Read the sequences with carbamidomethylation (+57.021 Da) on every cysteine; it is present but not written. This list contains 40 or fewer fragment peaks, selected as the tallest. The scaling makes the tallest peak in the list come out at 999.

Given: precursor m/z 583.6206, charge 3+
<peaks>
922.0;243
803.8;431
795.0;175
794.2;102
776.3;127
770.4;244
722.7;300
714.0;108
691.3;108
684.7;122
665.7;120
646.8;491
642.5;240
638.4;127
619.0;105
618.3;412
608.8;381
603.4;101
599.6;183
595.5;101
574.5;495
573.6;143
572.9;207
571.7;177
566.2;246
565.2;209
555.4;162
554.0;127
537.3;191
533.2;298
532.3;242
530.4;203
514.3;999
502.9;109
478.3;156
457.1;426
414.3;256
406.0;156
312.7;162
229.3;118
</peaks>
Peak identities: y4 at 457.1, y4++ at 229.3, y5 at 514.3, y6 at 642.5, y7 at 770.4, y8++ at 414.3, y10++ at 478.3, y13++ at 608.8, y14++ at 665.7, y16++ at 722.7, y17++ at 803.8, b6 at 533.2, b9 at 794.2, b14++ at 618.3, b15++ at 646.8, b9-H2O at 776.3
Interpretation: AAYGGLGGFGAGQQGPGQR
Confidence in the match: 99%
Calculated mass: 1747.8390 Da; Error: +0.5 ppm; Share of listed intensity explained: 55%; Backbone bonds with an ion: 10 of 18; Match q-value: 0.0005; Precursor neutral mass: 1747.840 Da; Specificity: one end was not made by the enzyme; Residues the ladder does not order: G7-F9, G10-A11, P16-R19

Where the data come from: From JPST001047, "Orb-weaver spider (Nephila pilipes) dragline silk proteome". Source organism: Nephila pilipes. Protease: trypsin. Run on LTQ Orbitrap. Fragment tolerance: 0.5 m/z.